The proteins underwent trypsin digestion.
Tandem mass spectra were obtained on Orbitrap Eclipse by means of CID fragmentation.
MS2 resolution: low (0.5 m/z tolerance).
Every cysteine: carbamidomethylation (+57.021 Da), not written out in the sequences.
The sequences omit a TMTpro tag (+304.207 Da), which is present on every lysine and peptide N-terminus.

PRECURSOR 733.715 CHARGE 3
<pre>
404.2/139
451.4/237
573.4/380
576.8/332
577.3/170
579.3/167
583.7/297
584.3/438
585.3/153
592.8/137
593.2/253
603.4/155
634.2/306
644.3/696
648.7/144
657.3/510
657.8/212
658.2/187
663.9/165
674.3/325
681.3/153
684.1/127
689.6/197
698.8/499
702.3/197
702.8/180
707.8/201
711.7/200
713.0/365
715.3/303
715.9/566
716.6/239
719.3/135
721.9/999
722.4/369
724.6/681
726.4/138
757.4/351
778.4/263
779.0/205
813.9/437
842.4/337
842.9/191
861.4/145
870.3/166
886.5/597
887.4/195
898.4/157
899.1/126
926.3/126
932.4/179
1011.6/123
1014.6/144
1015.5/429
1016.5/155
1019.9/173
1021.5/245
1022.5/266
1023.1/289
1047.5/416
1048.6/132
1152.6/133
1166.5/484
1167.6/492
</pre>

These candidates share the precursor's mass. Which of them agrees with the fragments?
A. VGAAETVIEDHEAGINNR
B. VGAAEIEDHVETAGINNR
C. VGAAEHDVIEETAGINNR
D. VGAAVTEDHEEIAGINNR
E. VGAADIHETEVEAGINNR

Candidate D. Per candidate, the matched b and y ions number 13 for A, 10 for B, 10 for C, 23 for D and 11 for E.

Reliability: very high
Fragment ions:
y5: 573.4
y6: 644.3
y7: 757.4
y8: 886.5
y9: 1015.5
y10: 1152.6
y10 2+: 576.8
y11 2+: 634.2
y12 2+: 698.8
y17 2+: 898.4
b1: 404.2
b4: 603.4
b5: 702.3
b7: 932.4
b8: 1047.5
b9 2+: 592.8
b10 2+: 657.3
b11 2+: 721.9
b12 2+: 778.4
b13 2+: 813.9
b14 2+: 842.4
b15 2+: 899.1
b9-H2O 2+: 583.7
b11-H2O 2+: 713.0
y8 isotope: 887.4
y9 isotope: 1016.5
b8 isotope: 1048.6